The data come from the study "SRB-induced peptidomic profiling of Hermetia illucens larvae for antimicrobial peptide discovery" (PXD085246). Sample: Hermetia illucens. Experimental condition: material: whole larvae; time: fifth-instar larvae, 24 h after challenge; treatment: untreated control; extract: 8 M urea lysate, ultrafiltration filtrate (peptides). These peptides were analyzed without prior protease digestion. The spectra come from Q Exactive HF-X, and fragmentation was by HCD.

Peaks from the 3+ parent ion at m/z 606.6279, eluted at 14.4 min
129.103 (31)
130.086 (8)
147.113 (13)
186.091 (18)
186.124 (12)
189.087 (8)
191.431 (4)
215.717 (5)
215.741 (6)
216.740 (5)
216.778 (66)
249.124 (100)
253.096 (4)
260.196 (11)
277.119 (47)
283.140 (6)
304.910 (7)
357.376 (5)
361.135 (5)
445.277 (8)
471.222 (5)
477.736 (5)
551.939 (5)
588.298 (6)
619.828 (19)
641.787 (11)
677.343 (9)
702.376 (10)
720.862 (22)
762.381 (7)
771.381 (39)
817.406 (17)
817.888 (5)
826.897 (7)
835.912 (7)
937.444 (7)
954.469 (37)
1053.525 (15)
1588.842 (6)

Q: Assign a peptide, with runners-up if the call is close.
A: FETSDGKVHDEQGQLK - secure

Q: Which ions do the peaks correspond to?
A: 129.103 y1-H2O+, 130.086 y1-NH3+, 147.113 y1+, 186.124 int. GK, 189.087 int. TS, 249.124 a2+, 253.096 int. HD, 260.196 y2+, 277.119 b2+, 361.135 int. TSDG, 445.277 y4+, 477.736 y8++, 619.828 y11++, 677.343 y12++, 702.376 y6+, 720.862 y13++, 762.381 y14-H2O++, 771.381 y14++, 817.406 y7+, 826.897 y15-H2O++, 835.912 y15++, 937.444 y8-NH3+, 954.469 y8+, 1053.525 y9+